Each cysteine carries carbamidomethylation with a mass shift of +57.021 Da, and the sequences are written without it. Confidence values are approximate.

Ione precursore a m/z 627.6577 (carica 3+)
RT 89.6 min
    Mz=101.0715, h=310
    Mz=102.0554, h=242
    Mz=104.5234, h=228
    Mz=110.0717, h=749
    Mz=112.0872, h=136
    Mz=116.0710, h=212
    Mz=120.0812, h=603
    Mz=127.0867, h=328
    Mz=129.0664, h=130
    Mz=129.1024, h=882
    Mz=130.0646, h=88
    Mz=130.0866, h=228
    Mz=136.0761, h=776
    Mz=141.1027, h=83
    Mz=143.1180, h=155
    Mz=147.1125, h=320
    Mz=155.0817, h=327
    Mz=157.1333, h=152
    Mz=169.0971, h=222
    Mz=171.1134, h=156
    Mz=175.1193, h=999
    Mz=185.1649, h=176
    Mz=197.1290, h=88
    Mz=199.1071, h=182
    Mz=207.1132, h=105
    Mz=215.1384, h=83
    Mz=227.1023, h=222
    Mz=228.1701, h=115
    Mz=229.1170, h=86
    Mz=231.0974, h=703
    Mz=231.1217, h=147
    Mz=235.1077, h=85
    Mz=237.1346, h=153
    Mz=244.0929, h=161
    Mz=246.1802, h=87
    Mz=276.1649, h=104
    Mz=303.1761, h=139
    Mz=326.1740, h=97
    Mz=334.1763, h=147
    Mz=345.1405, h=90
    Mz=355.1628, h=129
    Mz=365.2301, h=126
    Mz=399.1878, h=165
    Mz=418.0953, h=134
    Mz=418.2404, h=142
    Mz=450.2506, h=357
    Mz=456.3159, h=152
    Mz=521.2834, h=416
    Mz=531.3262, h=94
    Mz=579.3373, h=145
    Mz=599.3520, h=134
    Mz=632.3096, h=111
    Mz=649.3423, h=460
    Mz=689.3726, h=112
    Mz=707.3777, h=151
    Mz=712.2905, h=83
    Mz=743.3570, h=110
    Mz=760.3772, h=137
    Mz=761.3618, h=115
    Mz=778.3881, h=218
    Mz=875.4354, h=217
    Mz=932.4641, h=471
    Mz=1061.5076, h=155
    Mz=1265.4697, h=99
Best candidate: VKHVDQLEGPEQAFQR
Confidence in the match: very strong
Other possibilities: none found
Calculated mass: 1879.9541 Da
Precursor mass error: -1.5 ppm
Cleavages seen: 12 of 15
Species: Bordetella bronchiseptica
Order not shown by the fragments: V1-K2, V4-Q6
Ions assigned: 101.0715 imm Q; 102.0554 imm E; 110.0717 imm H; 112.0872 imm R-NH3; 120.0812 imm F; 175.1193 y1; 228.1701 b2; 303.1761 y2; 355.1628 PEQ internal; 365.2301 b3; 450.2506 y3; 521.2834 y4; 632.3096 y5-NH3; 649.3423 y5; 689.3726 b6-H2O; 707.3777 b6; 760.3772 y6-H2O; 761.3618 y6-NH3; 778.3881 y6; 875.4354 y7; 932.4641 y8; 1061.5076 y9

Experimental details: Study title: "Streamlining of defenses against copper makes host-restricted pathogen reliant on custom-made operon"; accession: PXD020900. Derived from Bordetella bronchiseptica. French press lysis; ultracentrifugation into soluble and insoluble fractions; short SDS-PAGE stacking, one gel slice per sample, in-gel trypsin digestion; nanoLC C18 500 mm, 170 min gradient; Q Exactive HCD top-15 DDA. Sample details: material: cells; medium: Stainer-Scholte medium. For digestion, trypsin was used. Mass spectrometer used: Q Exactive.